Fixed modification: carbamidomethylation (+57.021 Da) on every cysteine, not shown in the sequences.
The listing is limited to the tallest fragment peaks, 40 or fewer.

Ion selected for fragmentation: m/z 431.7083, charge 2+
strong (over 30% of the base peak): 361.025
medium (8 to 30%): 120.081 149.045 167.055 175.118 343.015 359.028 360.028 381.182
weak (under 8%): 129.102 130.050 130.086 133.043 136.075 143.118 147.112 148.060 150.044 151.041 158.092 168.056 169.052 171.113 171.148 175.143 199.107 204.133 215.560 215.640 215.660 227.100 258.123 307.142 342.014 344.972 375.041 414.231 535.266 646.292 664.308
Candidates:
* TPEISCR (0.95)
Mods: only the fixed ones
Formula: C34H59N11O13S
Calculated monoisotopic mass: 861.4015 Da
Mass error: +0.7 ppm
Source protein: Deoxyribonuclease-2-beta (Dnase2b, Q9QY48)
Species: Mus musculus
Precursor neutral mass: 861.402 Da
Residues the ladder does not order: I4-C6
Interpreted peaks:
C(cam) immonium: 133.043
y1-NH3: 158.092
a2: 171.113
y1: 175.118
b2: 199.107
y6++: 381.182
y4: 535.266
y5-H2O: 646.292
y5: 664.308

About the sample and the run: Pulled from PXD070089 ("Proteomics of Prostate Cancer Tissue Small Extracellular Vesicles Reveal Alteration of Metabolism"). Species sampled: Mus musculus. Sample details: material: prostate tissue small extracellular vesicles; extract: ultracentrifugation with iodixanol density cushion. Protease used: trypsin. The instrument in this experiment was Q Exactive HF; ions were fragmented by HCD.